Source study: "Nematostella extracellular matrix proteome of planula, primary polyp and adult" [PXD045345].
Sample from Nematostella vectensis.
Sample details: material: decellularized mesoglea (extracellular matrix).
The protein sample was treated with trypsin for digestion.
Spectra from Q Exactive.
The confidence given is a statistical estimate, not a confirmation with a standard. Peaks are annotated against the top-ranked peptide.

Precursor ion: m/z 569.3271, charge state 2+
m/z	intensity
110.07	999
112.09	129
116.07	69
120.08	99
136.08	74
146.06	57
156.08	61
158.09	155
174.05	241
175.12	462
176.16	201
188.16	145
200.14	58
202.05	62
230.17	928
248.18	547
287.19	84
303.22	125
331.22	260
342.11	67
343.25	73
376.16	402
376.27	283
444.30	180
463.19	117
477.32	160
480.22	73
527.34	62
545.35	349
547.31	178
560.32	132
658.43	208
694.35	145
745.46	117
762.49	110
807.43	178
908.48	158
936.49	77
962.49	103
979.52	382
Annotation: 175.12: y1 +R; 480.22: y3 +SW[Dioxidation]; 694.35: y5 +TL; 807.43: y6 +I; 331.22: b1 +[TMT6plex]-T; 444.30: b2 +I; 545.35: b3 +T; 658.43: b4 +L; 745.46: b5 +S; 158.09: y1-NH3; 376.16: y2-NH3; 463.19: y3-NH3; 527.34: b3-H2O; 303.22: a1; 560.32: p-H2O(2+); 112.09: Imm-R-NH3; 230.17: cleaved tag
Putative IDs: {"[TMT6plex]-TITLSW[Dioxidation]R": "fairly confident"}
Mods: a TMT 6/10/11-plex tag on the N-terminus and dioxidation on W6; Molecular formula: C48[13C]4H85N12[15N]O15; Bond coverage: 6 of 6; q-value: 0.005; Source protein: Uncharacterized protein (NEMVEDRAFT_v1g208243, A7S831); Taxon: Nematostella vectensis; Neutral mass: 1136.640 Da